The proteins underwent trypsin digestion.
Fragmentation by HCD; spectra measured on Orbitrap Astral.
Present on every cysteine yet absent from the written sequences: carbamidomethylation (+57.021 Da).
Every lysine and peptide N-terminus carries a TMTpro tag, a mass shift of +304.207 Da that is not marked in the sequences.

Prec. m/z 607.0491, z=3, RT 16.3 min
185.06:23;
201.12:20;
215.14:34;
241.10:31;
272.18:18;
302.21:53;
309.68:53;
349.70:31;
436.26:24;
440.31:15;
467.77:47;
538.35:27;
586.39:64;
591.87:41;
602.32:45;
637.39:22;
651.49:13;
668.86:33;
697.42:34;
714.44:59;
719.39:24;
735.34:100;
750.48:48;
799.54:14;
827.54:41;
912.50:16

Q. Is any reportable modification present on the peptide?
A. No, nothing to report.

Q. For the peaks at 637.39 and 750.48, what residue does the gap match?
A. The gap equals 113.09 and corresponds to leucine or isoleucine (L/I), which has a residue mass of 113.08.

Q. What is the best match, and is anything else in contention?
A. PIAQLLELWK
Certainty: 0.98
Alternative assignments: none in contention

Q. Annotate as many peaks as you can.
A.
586.39  b3
637.39  y2
697.42  b4-NH3
714.44  b4
750.48  y3
799.54  a5
827.54  b5

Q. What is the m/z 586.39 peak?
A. At m/z 586.39 the ion is b3, which denotes the first 3 residues (PIA), charge 1+.

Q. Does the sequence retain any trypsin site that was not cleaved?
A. No.